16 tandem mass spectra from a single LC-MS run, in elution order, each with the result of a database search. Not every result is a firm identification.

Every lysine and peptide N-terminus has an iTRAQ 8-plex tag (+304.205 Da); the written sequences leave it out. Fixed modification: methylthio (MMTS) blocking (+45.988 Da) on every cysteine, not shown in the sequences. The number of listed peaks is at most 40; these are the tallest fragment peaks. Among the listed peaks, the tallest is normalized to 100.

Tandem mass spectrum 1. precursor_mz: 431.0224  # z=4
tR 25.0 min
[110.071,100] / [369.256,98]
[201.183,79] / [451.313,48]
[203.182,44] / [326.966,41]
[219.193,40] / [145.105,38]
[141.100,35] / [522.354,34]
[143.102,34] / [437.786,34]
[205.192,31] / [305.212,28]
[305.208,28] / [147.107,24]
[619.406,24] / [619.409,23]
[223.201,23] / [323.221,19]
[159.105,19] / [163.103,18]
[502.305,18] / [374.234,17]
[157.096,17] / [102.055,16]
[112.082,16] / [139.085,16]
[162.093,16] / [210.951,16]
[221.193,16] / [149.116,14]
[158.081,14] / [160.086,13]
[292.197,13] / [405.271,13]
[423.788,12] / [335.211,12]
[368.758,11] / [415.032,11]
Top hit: KHEVPAK (40%)
Peak annotations: 102.055 -> imm E, 110.071 -> imm H, 292.197 -> b2^3, 305.212 -> whole tag, 335.211 -> b3^3, 369.256 -> b1^2, 437.786 -> b2^2, 451.313 -> y1, 502.305 -> b3^2, 522.354 -> y2, 619.409 -> y3

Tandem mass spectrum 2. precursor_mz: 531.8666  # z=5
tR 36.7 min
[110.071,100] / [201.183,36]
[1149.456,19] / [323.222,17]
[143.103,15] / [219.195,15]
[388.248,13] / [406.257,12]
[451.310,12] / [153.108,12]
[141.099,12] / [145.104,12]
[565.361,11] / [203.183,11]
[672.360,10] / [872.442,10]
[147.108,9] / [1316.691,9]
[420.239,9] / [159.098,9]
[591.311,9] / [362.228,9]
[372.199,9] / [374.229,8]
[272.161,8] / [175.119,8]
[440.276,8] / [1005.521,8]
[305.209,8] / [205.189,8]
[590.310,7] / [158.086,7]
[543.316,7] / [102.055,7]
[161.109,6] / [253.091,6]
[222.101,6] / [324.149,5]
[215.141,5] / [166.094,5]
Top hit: CGQEEHDVLLSNEEDRK (60%)
Peak annotations: 102.055 -> imm E, 110.071 -> imm H, 451.310 -> y1, 591.311 -> y7^2, 1149.456 -> b7

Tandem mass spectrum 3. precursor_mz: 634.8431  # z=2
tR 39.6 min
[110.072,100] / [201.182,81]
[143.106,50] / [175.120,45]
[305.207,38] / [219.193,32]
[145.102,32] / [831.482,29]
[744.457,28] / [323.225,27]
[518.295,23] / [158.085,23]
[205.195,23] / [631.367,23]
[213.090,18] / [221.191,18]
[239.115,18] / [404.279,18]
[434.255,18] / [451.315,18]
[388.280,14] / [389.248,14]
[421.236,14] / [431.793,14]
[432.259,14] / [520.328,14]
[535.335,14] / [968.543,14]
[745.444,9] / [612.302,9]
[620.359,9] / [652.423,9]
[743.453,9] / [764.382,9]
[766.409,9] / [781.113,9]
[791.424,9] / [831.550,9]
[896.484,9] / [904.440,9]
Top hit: unidentified

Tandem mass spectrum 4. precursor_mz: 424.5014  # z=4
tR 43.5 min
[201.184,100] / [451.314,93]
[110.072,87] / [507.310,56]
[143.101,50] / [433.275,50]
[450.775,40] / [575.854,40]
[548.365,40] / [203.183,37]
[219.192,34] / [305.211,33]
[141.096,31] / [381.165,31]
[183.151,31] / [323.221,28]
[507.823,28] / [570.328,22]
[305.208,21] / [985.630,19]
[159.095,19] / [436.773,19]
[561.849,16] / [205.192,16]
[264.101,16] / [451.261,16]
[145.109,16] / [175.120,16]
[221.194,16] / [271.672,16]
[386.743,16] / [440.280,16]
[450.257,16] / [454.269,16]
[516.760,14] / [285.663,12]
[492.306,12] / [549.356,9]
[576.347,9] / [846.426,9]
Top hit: QHFEWLVK (85%)
Peak annotations: 110.072 -> imm H, 159.095 -> imm W, 285.663 -> b2^2, 305.211 -> whole tag, 433.275 -> b1, 451.314 -> y1, 516.760 -> b5^2, 570.328 -> b2, 846.426 -> b4

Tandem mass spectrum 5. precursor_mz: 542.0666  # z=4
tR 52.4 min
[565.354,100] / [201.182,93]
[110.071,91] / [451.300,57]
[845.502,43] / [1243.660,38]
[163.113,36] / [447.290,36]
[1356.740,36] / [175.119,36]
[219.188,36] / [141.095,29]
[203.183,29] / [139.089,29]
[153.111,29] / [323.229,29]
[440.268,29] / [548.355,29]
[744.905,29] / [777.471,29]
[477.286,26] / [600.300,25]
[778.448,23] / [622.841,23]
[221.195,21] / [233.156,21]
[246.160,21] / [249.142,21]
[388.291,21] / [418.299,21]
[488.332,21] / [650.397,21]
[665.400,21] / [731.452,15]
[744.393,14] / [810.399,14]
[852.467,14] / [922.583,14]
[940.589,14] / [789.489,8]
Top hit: EALINHFNLMINK (45%)
Peak annotations: 110.071 -> imm H, 565.354 -> y2, 731.452 -> b4, 744.393 -> b10^2, 845.502 -> b5, 1243.660 -> b8, 1356.740 -> b9

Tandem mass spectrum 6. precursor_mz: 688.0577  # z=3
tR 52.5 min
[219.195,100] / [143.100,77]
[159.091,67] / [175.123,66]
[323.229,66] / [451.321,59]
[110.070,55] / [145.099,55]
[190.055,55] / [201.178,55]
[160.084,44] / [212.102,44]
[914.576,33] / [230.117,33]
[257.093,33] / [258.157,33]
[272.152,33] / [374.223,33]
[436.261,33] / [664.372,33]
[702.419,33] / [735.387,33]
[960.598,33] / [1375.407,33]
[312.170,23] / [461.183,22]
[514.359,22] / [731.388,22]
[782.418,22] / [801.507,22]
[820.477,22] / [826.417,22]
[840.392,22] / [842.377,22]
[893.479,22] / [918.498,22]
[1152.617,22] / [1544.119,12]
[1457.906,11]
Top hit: unknown

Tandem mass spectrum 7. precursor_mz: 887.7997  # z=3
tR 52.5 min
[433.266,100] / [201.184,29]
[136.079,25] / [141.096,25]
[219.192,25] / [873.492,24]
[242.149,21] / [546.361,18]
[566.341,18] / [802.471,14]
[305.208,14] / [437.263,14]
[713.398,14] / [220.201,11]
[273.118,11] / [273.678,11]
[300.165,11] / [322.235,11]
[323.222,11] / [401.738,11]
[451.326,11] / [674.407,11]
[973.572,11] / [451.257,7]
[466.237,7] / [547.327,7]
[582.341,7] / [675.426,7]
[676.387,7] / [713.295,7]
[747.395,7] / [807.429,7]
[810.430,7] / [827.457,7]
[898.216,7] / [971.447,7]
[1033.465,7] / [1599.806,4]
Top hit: no reliable match

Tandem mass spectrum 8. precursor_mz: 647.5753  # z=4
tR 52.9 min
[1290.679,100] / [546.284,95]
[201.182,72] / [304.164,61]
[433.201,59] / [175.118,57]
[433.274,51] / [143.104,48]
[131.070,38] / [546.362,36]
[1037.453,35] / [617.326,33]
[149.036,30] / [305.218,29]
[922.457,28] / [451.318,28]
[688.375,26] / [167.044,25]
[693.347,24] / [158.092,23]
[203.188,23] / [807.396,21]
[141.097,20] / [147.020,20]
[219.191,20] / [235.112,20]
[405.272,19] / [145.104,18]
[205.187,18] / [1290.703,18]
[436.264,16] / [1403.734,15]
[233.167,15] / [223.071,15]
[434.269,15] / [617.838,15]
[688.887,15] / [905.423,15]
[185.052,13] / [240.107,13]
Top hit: QLPFRGDDGIFDDNFIEER (99%)
Peak annotations: 158.092 -> y1-NH3, 175.118 -> y1, 304.164 -> y2, 405.272 -> a1, 433.201 -> y3, 433.274 -> b1, 546.284 -> y4, 546.362 -> b2, 617.326 -> b8^2, 693.347 -> y5, 807.396 -> y6, 1037.453 -> y8, 1290.679 -> b9, 1403.734 -> b10

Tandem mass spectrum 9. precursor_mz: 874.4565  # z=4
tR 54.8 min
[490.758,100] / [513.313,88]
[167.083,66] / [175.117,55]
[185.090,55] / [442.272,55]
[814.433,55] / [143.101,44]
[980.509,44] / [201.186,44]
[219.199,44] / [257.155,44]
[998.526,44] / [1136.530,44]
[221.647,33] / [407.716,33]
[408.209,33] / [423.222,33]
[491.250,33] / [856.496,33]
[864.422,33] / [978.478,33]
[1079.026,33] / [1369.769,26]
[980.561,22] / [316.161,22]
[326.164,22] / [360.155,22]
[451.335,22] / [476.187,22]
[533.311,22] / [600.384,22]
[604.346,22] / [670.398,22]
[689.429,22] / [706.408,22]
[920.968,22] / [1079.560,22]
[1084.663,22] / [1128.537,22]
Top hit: HAVSDPSILDSLDLNEDEREVLINNINR (90%)
Peak annotations: 175.117 -> y1, 185.090 -> int(PS), 257.155 -> b2^2, 407.716 -> b5^2, 442.272 -> b1, 490.758 -> b7-H2O^2, 513.313 -> b2, 814.433 -> b5, 856.496 -> y7, 864.422 -> y14^2, 920.968 -> y15^2, 978.478 -> y16^2, 980.509 -> b7-H2O, 998.526 -> b7, 1369.769 -> y11

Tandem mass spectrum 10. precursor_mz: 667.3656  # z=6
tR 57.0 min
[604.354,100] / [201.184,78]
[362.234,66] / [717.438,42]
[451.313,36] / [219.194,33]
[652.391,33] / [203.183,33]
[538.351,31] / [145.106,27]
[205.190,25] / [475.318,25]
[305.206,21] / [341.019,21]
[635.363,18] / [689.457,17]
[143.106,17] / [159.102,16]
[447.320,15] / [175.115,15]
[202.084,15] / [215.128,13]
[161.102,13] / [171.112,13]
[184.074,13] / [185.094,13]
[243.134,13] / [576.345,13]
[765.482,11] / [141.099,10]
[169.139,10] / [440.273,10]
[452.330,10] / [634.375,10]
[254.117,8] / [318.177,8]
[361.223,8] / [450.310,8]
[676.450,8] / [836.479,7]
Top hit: GIEILTDMSRPVELSDRETLLNSATTSLNSK (90%)
Peak annotations: 202.084 -> int(NS), 243.134 -> int(IE), 362.234 -> b1, 447.320 -> a2, 451.313 -> y1, 475.318 -> b2, 538.351 -> y2, 604.354 -> b3, 634.375 -> y3-H2O, 635.363 -> y3-NH3, 652.391 -> y3, 717.438 -> b4, 765.482 -> y4

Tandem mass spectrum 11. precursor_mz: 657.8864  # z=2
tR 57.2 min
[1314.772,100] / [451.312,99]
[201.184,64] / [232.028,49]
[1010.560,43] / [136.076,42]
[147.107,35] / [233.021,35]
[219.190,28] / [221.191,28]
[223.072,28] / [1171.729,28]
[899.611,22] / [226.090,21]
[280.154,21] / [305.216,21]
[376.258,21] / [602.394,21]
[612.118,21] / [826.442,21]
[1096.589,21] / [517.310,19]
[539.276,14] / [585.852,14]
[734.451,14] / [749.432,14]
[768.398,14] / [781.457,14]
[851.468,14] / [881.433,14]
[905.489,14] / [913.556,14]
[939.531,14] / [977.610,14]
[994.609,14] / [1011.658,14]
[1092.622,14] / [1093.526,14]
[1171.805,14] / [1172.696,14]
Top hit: ALM[Oxidation]GGGGK (50%)
Peak annotations: 451.312 -> y1, 826.442 -> y6, 939.531 -> y7, 1314.772 -> precursor

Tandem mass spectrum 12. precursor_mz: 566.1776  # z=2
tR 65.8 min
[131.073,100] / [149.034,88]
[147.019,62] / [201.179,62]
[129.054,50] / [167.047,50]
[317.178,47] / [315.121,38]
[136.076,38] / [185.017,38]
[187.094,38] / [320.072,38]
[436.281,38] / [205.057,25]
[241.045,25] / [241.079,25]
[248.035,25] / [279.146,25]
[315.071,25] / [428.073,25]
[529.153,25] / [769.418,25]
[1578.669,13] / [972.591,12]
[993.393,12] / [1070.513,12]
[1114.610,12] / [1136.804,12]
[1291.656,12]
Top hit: none found

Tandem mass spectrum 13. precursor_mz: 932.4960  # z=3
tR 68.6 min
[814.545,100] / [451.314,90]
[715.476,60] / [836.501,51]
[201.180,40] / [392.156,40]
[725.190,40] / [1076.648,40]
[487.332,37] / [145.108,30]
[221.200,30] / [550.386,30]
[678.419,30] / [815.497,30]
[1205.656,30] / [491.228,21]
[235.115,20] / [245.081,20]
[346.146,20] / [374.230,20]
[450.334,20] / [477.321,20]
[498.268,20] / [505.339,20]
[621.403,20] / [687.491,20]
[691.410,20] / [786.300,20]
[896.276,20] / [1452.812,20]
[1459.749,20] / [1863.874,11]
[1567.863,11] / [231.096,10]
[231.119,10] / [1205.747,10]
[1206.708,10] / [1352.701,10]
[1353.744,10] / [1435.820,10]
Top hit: SLPIVFDEFVDMDFGTGAVK (90%)
Peak annotations: 346.146 -> int(VDM), 451.314 -> y1, 550.386 -> y2, 715.476 -> b4, 814.545 -> b5, 836.501 -> y6, 1076.648 -> b7, 1205.656 -> b8

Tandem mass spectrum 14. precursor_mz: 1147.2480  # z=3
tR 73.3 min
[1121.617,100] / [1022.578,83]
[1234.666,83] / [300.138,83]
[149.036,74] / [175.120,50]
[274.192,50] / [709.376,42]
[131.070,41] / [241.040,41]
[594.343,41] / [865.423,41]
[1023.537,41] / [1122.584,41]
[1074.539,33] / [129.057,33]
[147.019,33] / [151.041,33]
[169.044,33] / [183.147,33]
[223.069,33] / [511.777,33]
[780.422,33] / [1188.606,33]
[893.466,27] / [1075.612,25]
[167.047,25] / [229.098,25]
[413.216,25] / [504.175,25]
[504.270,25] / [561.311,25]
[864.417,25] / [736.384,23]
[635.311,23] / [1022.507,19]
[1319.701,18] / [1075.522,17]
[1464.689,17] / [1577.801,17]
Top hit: AFADALEVIPMALSENSGMNPIQTMTEVR (90%)
Peak annotations: 175.120 -> y1, 274.192 -> y2, 300.138 -> int(PMA), 504.270 -> y4, 635.311 -> y5, 709.376 -> b4, 780.422 -> b5, 864.417 -> y7, 1121.617 -> b8, 1188.606 -> y10

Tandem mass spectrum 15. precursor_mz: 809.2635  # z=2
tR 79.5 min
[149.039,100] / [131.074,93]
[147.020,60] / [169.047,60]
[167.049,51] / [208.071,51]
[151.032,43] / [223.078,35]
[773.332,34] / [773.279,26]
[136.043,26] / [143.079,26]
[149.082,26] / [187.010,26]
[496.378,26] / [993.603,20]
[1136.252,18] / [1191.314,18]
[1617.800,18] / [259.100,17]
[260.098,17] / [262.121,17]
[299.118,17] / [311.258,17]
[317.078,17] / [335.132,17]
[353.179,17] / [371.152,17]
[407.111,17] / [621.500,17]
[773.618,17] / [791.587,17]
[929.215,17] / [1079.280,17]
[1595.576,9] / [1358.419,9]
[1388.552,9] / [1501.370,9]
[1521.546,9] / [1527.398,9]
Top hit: no peptide assigned

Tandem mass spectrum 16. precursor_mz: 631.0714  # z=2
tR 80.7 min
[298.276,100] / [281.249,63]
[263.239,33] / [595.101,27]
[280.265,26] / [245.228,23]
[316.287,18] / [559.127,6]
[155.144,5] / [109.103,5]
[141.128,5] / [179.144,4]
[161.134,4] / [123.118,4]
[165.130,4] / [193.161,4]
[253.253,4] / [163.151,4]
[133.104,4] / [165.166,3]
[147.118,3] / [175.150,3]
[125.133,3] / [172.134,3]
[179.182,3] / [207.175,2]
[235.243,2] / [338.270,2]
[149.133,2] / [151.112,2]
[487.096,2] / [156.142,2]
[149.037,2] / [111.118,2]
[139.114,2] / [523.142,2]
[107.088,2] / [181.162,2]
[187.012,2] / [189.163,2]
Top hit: no reliable match

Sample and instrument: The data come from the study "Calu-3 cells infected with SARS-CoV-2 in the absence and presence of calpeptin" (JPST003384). Sample: Homo sapiens. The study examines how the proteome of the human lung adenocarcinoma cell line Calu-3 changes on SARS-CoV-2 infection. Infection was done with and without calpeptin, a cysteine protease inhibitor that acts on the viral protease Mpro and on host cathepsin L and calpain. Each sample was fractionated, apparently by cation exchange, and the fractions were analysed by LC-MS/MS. Recorded for this sample: strain: Calu-3; material: cells. The digestion used trypsin. Spectra were acquired on TripleTOF 5600.